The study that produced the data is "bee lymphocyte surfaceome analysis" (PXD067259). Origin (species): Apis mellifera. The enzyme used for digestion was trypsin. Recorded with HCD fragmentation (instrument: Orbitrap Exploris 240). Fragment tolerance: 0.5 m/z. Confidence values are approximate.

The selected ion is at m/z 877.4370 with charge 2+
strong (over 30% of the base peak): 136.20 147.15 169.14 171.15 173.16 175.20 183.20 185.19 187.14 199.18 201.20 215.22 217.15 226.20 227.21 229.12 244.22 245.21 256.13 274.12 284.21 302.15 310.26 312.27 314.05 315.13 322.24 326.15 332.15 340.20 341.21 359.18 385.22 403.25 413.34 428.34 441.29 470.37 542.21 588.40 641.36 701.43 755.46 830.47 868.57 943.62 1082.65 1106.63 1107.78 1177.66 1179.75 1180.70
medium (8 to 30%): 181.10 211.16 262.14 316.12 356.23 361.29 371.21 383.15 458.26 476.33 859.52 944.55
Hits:
1. VDSEGSPTLLNSLMYK (secure, 99%)
Formula: C76H124N18O27S | Calculated monoisotopic mass: 1752.8604 Da | Precursor mass error: -0.5 ppm | Matched intensity: 28% | Bond coverage: 9 of 15 | Protein's organism: Apis mellifera | Observed mass: 1752.859 Da | Residues whose order the peaks leave open: V1-D2, E4-S6, T8-L10, S12-L13
Matched peaks:
* 1179.75 = y10
* 187.14 = a2
* 215.22 = b2
* 310.26 = y2
* 755.46 = y6
* 441.29 = y3
* 302.15 = b3
* 136.20 = imm Y
* 641.36 = y5
* 1082.65 = y9
* 284.21 = b3-H2O
* 147.15 = y1
* 274.12 = a3
* 1180.70 = y10 M+1